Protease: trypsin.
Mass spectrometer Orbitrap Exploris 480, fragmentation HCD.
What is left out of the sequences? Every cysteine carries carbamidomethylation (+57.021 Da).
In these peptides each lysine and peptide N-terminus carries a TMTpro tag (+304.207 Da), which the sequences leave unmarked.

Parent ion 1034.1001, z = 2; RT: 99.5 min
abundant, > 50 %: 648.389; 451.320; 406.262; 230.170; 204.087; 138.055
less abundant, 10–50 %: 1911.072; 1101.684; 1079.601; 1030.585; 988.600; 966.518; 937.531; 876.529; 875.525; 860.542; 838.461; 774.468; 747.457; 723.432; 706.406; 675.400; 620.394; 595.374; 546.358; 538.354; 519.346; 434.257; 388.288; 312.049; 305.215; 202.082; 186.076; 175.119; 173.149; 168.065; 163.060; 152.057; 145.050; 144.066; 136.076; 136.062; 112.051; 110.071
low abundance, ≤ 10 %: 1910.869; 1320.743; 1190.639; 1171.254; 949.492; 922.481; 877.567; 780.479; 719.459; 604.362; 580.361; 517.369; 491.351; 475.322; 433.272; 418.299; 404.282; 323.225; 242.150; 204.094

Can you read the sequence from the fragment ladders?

The neutral mass calculated from the precursor m/z 1034.1001 and charge 2+ is 2066.186 Da.

y ions in order from the C-terminus, measured from water plus a proton (19.018):
y1 451.320: +432.302 = K(+304.21)
y2 538.354: +87.034 = S
y3 595.374: +57.020 = G
y4 723.432: +128.058 = Q
y5 838.461: +115.029 = D
y6 966.518: +128.057 = Q
y7 1079.601: +113.083 = L/I
y9 1320.743: +241.142 = a gap that may be L/I + Q (this step gives no order)
Spacing between the final y ion and MH+: 746.45 = a gap, left open

The b series goes from the N-terminus, and its starting value is a proton (1.007):
b1 406.262: +405.255 = T with the terminal +304.21
b2 519.346: +113.084 = L/I
b3 648.389: +129.043 = E
b4 747.457: +99.068 = V
b5 860.542: +113.085 = L/I
b6 988.600: +128.058 = Q
b7 1101.684: +113.084 = L/I

The spectrum matches TIEVLQLQDQGSK, whose calculated mass is 2066.187 Da. Caveat: nothing in these steps tells L from I.

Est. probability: 99%
Peaks accounted for: 305.215: tag ion, 406.262: b1, 451.320: y1, 491.351: a2, 519.346: b2, 538.354: y2, 595.374: y3, 620.394: a3, 648.389: b3, 706.406: y4-NH3, 719.459: a4, 723.432: y4, 747.457: b4, 838.461: y5, 860.542: b5, 949.492: y6-NH3, 966.518: y6, 988.600: b6, 1079.601: y7, 1101.684: b7, 1190.639: y8-NH3, 1320.743: y9